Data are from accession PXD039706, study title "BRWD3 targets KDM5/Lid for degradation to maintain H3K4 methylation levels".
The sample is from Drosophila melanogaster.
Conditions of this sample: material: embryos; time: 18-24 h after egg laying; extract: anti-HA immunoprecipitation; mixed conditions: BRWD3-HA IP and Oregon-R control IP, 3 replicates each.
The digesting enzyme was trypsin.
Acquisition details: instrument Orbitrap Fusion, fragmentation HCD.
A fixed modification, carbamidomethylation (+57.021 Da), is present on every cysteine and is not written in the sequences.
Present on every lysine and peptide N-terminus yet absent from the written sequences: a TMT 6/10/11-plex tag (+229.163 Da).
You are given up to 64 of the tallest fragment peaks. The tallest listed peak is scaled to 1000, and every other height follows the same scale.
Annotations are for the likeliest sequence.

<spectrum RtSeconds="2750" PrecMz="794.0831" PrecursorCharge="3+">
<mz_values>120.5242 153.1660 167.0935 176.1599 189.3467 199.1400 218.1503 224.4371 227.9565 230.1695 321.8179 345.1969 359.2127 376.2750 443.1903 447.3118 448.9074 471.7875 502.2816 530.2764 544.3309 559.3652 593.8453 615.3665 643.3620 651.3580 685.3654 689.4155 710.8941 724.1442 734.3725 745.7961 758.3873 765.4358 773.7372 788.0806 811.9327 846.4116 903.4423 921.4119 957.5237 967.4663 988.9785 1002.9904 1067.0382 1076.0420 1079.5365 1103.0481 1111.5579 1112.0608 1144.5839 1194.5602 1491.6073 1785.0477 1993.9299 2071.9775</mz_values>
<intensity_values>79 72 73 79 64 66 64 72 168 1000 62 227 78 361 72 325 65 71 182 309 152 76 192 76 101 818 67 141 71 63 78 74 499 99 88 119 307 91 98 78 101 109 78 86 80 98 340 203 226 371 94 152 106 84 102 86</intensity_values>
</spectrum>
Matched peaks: 230.1695: whole tag | 345.1969: b1 | 376.2750: y1 | 443.1903: int. ENQA | 447.3118: y2 | 502.2816: a3 | 530.2764: b3 | 544.3309: int. DKA | 593.8453: b7(2+) | 615.3665: a4 | 643.3620: b4 | 651.3580: b8(2+) | 689.4155: y4 | 758.3873: b5 | 788.0806: prec-H2O(3+) | 811.9327: y10(2+) | 846.4116: b11(2+) | 903.4423: b12(2+) | 967.4663: b13(2+) | 1002.9904: b14(2+) | 1079.5365: y7 | 1194.5602: y8
Suggested sequence: DNAIDKADTCENQAK
P(correct): 0.99
Could also be: none found
Chemical formula: C90[13C]12H169N24[15N]3O35S | Calculated mass: 2379.2309 Da | Error: -1.4 ppm | Taxon: Drosophila melanogaster